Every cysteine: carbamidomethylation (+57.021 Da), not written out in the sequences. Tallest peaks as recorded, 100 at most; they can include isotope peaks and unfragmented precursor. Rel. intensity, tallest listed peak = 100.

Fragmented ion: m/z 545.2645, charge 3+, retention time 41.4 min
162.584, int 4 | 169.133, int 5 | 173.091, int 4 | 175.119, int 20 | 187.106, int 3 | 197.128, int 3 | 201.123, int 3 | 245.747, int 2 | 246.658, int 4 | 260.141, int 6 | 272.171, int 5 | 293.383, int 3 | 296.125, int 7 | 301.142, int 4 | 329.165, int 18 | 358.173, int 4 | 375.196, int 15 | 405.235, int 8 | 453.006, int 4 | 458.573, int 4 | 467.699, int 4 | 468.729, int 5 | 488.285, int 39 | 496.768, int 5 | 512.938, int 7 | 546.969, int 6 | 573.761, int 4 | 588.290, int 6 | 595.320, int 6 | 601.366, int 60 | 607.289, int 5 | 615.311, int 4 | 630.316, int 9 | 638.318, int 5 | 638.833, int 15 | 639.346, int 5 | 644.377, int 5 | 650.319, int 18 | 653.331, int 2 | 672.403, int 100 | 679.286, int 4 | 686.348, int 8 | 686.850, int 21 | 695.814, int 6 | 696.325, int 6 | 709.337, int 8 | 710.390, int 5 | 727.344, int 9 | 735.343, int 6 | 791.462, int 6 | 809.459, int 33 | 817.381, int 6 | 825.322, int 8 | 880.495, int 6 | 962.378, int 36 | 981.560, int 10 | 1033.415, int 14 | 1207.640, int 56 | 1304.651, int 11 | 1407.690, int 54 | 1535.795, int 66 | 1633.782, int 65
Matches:
1. KMS[Phospho]PETAHALIAER 0.98
Mods: phosphorylation on S3
Molecular formula: C66H113N20O24PS
Theoretical neutral mass: 1632.7695 Da
Mass error: +1.3 ppm
Intensity explained: 68%
Bond coverage: 10 of 13
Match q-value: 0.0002
Observed mass: 1632.772 Da
Stretches of unproven order: K1-M2, P4-E5, A12-E13
Peaks accounted for:
- 175.119: y1
- 375.196: y3
- 488.285: y4
- 601.366: y5
- 672.403: y6
- 809.459: y7
- 405.235: y7 2+
- 880.495: y8
- 981.560: y9
- 1207.640: y11
- 260.141: b2
- 825.322: b7
- 962.378: b8
- 1033.415: b9
- 573.761: b10 2+
- 358.173: y3-NH3
- 791.462: y7-H2O
- 595.320: y11-H2O 2+
- 638.833: y12-H3PO4 2+
- 1407.690: y13-H3PO4
- 329.165: b3-H3PO4
- 727.344: b7-H3PO4
- 1633.782: precursor
- 173.091: int(TA)

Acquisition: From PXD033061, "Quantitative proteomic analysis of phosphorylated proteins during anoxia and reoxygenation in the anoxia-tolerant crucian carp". The sample was prepared from Carassius carassius. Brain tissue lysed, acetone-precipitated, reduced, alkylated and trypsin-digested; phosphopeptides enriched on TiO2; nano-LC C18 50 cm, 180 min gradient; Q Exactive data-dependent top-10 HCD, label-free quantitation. Conditions of this sample: material: brain; extract: phosphopeptides (TiO2 enrichment). Digestion of the proteins employed trypsin. Instrument: Q Exactive.